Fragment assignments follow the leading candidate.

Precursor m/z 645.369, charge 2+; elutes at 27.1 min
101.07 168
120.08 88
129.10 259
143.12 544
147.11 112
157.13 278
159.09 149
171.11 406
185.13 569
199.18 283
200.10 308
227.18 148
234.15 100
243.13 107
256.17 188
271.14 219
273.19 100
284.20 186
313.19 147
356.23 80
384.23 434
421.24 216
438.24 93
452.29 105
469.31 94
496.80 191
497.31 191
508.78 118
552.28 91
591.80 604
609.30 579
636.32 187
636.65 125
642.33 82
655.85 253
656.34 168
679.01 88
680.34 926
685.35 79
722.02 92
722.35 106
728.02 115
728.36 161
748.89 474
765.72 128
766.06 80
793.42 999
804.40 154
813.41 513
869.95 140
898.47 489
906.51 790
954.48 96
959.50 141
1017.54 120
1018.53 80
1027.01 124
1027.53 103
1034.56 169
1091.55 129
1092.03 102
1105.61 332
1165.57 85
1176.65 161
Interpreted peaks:
  793.42 y8
  680.34 y7
  906.51 y9
  609.30 y6
  185.13 b2
  384.23 b4
  1105.61 y11
  200.10 internal AQ
  199.18 internal LL-28
  157.13 a2
  129.10 y1-18
  271.14 internal AAQ
  497.31 b5
  256.17 b3
  1034.56 y10
  101.07 imm(Q)
  1176.65 y12
  227.18 internal LL
  313.19 internal AQL
  1017.54 y10-17
  508.78 y10-18(2+)
  147.11 y1
  234.15 y2
  469.31 a5
  438.24 y4
  552.28 y5
  120.08 imm(F)
  356.23 a4
Suggested sequence: IAAQLLAGNGFSK
Reliability: 0.99
Alternatives: none close
Modified residues: none
Calculated monoisotopic mass: 1288.7139 Da
Backbone bonds with an ion: 11 of 12
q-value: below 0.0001
From protein: Rhodanese-like domain protein (DVU_1973, Q72AL9)
Measured neutral mass: 1288.723 Da
Stretches of unproven order: G10-F11

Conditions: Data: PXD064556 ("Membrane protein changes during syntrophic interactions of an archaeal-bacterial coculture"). Species in the dataset: Nitratidesulfovibrio vulgaris str. Hildenborough and Methanococcus maripaludis S2. Sample conditions: material: whole cells; medium: CCMA medium, anaerobic, 37 °C; time: stationary phase. For digestion, trypsin was used. Run on Orbitrap Exploris 480, fragmented with HCD.